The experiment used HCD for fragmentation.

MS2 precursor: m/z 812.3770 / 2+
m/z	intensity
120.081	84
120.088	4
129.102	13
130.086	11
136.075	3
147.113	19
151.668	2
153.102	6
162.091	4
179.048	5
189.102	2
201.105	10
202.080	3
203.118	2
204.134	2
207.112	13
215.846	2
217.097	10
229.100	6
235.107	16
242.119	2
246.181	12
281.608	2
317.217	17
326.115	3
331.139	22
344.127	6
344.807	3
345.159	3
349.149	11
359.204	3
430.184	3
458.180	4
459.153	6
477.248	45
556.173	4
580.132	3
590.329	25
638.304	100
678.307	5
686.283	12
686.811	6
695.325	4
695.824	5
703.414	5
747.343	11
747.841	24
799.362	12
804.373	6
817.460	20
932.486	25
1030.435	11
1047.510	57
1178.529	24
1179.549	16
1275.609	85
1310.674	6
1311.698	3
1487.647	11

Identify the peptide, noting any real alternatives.
  FSNPMDDNLIC[Carbamidomethyl]AVK	0.99

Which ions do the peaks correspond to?
638.30 → y11++
1275.61 → y11
120.08 → Imm-F
1047.51 → y9
477.25 → y4
932.49 → y8
590.33 → y5
331.14 → b3-H2O
817.46 → y7
147.11 → y1
317.22 → y3
235.11 → b2
129.10 → y1-H2O
207.11 → a2
686.28 → PMDDNL internal
246.18 → y2
349.15 → b3
130.09 → y1-NH3
201.11 → PM-CO internal
217.10 → b2-H2O
459.15 → PMDD internal
229.10 → PM internal
686.81 → y12-NH3++
344.13 → PMD internal
703.41 → y6
695.82 → y12++ isotope
695.33 → y12++
202.08 → SN internal
345.16 → IC[Carbamidomethyl]A internal

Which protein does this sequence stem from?
Polyadenylate-binding protein-interacting protein 1 (PAIP1, Q9H074), residues 308 to 321.

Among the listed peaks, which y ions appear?
y1, y2, y3, y4, y5, y6, y7, y8, y9, y11 and y12.

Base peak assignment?
At m/z 638.304: y11++, corresponding to the last 11 residues (PMDDNLICAVK), charge 2+.